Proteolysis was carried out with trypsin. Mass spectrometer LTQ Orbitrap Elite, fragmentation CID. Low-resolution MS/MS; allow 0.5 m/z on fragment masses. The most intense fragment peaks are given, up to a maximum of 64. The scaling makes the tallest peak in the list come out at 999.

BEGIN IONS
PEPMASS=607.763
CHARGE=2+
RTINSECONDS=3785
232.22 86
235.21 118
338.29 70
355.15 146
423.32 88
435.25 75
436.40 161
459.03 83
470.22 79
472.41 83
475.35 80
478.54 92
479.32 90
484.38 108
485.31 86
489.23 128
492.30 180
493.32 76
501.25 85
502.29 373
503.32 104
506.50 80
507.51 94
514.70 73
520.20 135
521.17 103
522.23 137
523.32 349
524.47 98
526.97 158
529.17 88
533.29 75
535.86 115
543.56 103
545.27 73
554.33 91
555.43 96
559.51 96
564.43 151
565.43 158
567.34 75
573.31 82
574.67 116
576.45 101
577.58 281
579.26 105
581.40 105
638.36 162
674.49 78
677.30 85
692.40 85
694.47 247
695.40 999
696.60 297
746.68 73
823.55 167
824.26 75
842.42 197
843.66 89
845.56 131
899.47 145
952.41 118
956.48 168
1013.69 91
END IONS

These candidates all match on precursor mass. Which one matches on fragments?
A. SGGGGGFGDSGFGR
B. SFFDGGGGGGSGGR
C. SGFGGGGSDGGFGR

Answer: A (SGGGGGFGDSGFGR). Count of matched b and y ions: 16 for A, 4 for B and 7 for C.

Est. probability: 99%
Marked peaks:
232.22: y2
355.15: b6-H2O
436.40: y4
502.29: b7-H2O
503.32: b7-H2O 13C
507.51: y11++
520.20: b7
523.32: y5
524.47: y5 13C
535.86: y12++
564.43: y13++
638.36: y6
692.40: b9
695.40: y7
696.60: y7 13C
842.42: y8
899.47: y9
956.48: y10